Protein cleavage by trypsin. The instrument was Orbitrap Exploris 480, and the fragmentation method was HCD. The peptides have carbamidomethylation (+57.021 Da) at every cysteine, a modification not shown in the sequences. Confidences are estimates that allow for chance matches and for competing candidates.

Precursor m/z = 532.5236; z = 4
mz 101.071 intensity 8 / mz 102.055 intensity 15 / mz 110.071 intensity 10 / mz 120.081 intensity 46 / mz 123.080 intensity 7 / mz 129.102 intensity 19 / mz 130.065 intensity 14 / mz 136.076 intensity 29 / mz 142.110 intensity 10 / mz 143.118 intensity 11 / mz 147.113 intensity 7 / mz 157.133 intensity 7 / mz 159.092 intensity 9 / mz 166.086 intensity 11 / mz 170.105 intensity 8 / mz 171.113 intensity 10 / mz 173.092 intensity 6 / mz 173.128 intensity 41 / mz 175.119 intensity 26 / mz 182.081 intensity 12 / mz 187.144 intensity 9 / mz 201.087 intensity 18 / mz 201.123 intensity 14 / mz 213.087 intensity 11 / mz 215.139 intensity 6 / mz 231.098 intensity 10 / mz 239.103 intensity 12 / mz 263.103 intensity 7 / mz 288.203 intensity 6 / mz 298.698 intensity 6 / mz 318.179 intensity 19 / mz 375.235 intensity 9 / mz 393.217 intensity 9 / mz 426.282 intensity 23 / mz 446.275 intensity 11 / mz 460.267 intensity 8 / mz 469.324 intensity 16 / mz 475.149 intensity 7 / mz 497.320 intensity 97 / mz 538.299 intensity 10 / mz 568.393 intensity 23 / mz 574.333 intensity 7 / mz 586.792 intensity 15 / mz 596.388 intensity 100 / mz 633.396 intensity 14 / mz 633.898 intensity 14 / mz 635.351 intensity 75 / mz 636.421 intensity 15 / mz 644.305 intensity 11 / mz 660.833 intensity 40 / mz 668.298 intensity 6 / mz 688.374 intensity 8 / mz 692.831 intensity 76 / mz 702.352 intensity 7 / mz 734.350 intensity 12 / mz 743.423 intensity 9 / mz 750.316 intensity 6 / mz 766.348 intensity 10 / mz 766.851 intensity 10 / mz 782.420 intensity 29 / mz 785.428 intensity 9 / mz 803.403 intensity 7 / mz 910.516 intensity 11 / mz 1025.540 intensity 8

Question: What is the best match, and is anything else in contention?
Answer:
1. RGVLAVM[+15.9949]PDM[+15.9949]DKFPYTVR	high

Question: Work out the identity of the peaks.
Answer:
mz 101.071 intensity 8 [unknown] / mz 102.055 intensity 15 [unknown] / mz 110.071 intensity 10 [unknown] / mz 120.081 intensity 46 [immonium F] / mz 123.080 intensity 7 [unknown] / mz 129.102 intensity 19 [unknown] / mz 130.065 intensity 14 [unknown] / mz 136.076 intensity 29 [immonium Y] / mz 142.110 intensity 10 [unknown] / mz 143.118 intensity 11 [internal AV-CO] / mz 147.113 intensity 7 [unknown] / mz 157.133 intensity 7 [unknown] / mz 159.092 intensity 9 [unknown] / mz 166.086 intensity 11 [unknown] / mz 170.105 intensity 8 [unknown] / mz 171.113 intensity 10 [internal AV] / mz 173.092 intensity 6 [unknown] / mz 173.128 intensity 41 [internal TV-CO] / mz 175.119 intensity 26 [y1] / mz 182.081 intensity 12 [unknown] / mz 187.144 intensity 9 [unknown] / mz 201.087 intensity 18 [unknown] / mz 201.123 intensity 14 [internal TV] / mz 213.087 intensity 11 [internal PD] / mz 215.139 intensity 6 [unknown] / mz 231.098 intensity 10 [unknown] / mz 239.103 intensity 12 [unknown] / mz 263.103 intensity 7 [unknown] / mz 288.203 intensity 6 [unknown] / mz 298.698 intensity 6 [b6 2+] / mz 318.179 intensity 19 [y5 2+] / mz 375.235 intensity 9 [y3] / mz 393.217 intensity 9 [unknown] / mz 426.282 intensity 23 [b4] / mz 446.275 intensity 11 [unknown] / mz 460.267 intensity 8 [unknown] / mz 469.324 intensity 16 [a5] / mz 475.149 intensity 7 [internal PDM[+15.9949]D] / mz 497.320 intensity 97 [b5] / mz 538.299 intensity 10 [y4] / mz 568.393 intensity 23 [a6] / mz 574.333 intensity 7 [unknown] / mz 586.792 intensity 15 [y9 2+] / mz 596.388 intensity 100 [b6] / mz 633.396 intensity 14 [unknown] / mz 633.898 intensity 14 [unknown] / mz 635.351 intensity 75 [y5] / mz 636.421 intensity 15 [unknown] / mz 644.305 intensity 11 [y10 2+] / mz 660.833 intensity 40 [y11-CH4SO 2+] / mz 668.298 intensity 6 [unknown] / mz 688.374 intensity 8 [unknown] / mz 692.831 intensity 76 [y11 2+] / mz 702.352 intensity 7 [unknown] / mz 734.350 intensity 12 [y12-CH4SO 2+] / mz 743.423 intensity 9 [b7] / mz 750.316 intensity 6 [internal PDM[+15.9949]DKF] / mz 766.348 intensity 10 [y12 2+] / mz 766.851 intensity 10 [y12 2+ 13C] / mz 782.420 intensity 29 [y6] / mz 785.428 intensity 9 [unknown] / mz 803.403 intensity 7 [unknown] / mz 910.516 intensity 11 [y7] / mz 1025.540 intensity 8 [y8]